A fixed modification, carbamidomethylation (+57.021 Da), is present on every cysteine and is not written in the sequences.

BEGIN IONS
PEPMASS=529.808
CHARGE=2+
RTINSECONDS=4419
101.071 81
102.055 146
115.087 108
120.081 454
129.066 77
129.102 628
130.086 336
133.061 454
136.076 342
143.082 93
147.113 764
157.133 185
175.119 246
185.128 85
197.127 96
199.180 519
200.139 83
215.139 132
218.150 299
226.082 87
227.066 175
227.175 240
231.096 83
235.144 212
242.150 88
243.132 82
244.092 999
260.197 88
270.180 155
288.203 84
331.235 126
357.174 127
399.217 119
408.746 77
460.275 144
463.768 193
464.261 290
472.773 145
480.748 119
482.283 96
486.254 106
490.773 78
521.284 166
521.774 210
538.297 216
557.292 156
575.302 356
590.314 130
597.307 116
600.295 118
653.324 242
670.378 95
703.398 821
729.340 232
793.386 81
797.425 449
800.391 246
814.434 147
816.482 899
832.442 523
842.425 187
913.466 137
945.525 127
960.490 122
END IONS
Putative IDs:
  LLELTQDVK [99%]
Modifications: none
Bond coverage: 5 of 8
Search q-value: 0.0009
Observed mass: 1057.601 Da
Fragment ions: 147.113: y1, 590.314: y5, 703.398: y6, 832.442: y7, 945.525: y8, 227.175: b2, 129.102: y1-18, 130.086: y1-17, 814.434: y7-18, 464.261: y8-18^2, 199.180: a2, 101.071: imm. Q, 102.055: imm. E

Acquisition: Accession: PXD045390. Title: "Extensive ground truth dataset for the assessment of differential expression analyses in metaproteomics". Protein cleavage by trypsin. Data were collected with HCD fragmentation on Orbitrap Exploris 480.